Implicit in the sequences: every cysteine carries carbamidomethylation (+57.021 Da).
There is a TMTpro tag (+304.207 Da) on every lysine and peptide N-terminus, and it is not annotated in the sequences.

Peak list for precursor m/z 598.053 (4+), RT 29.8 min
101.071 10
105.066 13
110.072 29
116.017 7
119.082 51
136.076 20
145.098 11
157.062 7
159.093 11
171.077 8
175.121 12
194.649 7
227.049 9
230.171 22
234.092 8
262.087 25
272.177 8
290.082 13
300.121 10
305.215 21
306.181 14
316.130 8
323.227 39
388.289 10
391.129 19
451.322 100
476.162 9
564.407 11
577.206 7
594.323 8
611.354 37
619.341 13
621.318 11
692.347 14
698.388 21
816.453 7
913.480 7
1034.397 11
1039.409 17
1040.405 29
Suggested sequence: TCEWIHDSSLSASCK
Posterior probability: 60%
Observed mass: 2388.183 Da
Explained peaks: H immonium at 110.072, W immonium at 159.093, cleaved tag at 305.215, y2^2 at 306.181, y1 at 451.322, internal-CEW at 476.162, y2-NH3 at 594.323, y2 at 611.354, y3 at 698.388

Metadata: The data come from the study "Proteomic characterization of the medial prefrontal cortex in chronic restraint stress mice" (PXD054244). Sample organism: Mus musculus. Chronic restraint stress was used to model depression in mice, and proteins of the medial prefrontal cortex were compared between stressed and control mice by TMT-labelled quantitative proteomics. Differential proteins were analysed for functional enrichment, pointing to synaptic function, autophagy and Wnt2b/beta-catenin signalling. Sample details: material: medial prefrontal cortex. Cleavage enzyme: trypsin. The instrument used was Orbitrap Fusion Lumos.